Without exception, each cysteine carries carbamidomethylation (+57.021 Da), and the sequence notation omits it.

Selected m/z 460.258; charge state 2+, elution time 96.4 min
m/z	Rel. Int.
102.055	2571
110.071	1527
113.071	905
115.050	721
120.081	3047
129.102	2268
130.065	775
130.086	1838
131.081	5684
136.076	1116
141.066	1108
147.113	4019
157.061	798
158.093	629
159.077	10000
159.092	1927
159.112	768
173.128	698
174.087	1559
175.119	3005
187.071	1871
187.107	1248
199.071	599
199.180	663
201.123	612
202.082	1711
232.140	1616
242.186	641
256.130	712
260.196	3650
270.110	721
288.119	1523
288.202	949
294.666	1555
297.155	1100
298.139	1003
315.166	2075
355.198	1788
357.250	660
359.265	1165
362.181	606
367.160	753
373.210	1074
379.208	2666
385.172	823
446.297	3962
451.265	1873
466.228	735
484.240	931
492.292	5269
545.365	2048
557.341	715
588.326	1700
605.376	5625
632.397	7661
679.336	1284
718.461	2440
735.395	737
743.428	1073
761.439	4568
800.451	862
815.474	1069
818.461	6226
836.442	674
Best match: TGESVSVIK
P(correct): 99%
Modified residues: none
Chemical formula: C39H70N10O15
Monoisotopic mass: 918.5022 Da
Cleavages seen: 8 of 8
Observed mass: 918.501 Da
Specificity: one end was not made by the enzyme
Residues the ladder does not order: none
Fragment assignments: [(102.055, "imm E"), (129.102, "y1-H2O"), (130.086, "y1-NH3"), (131.081, "a2"), (141.066, "b2-H2O"), (147.113, "y1"), (159.077, "b2"), (159.112, "int SV-CO"), (187.071, "int GE"), (187.107, "int SV"), (242.186, "y2-H2O"), (260.196, "y2"), (270.110, "b3-H2O"), (288.119, "b3"), (359.265, "y3"), (373.210, "int SVSV"), (446.297, "y4"), (545.365, "y5"), (632.397, "y6"), (743.428, "y7-H2O"), (761.439, "y7"), (800.451, "y8-H2O"), (818.461, "y8")]

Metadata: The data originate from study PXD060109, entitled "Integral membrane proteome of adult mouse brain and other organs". Material from Mus musculus was analysed. Conditions of this sample: genotype: wild type; material: skeletal muscle; extract: integral membrane fraction (carbonate-extracted); time: adult. Digest: trypsin.